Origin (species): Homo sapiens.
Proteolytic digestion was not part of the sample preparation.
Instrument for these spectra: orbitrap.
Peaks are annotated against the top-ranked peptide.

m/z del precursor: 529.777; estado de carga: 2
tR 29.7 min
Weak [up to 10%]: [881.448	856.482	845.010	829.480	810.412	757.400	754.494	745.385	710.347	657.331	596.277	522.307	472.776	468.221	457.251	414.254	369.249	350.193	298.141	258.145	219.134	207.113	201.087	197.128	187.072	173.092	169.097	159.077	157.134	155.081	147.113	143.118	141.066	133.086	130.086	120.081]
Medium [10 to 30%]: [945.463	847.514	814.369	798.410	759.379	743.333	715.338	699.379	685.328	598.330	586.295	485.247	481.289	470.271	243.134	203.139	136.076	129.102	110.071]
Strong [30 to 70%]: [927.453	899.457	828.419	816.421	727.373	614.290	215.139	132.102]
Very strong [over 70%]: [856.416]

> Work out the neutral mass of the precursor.
Using (m/z − 1.00728) × 2, the mass is 1057.539 Da.

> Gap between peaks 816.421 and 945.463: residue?
Subtraction gives 129.042, which matches the residue mass of glutamate (E) (129.043).

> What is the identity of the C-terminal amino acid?
Leucine or isoleucine, i.e. L/I.

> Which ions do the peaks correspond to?
132.102 (y(1)); 203.139 (y(2)); 745.385 (y(6)); 816.421 (y(7)); 945.463 (y(8)); 243.134 (b(2)); 470.271 (b(4)); 598.330 (b(5)); 727.373 (b(6)); 856.416 (b(7)); 927.453 (b(8)); 798.410 (y(7)-H2O); 710.347 (b(6)-NH3); 215.139 (a(2)); 699.379 (a(6)); 828.419 (a(7)); 899.457 (a(8)); 173.092 (internal-EA-CO); 201.087 (internal-EA); 485.247 (internal-EARQ)

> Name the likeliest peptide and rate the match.
#1 LEARQEEAL: 99%

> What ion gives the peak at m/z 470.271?
Peak m/z 470.271 -> b(4): the first 4 residues (LEAR), charge 1+.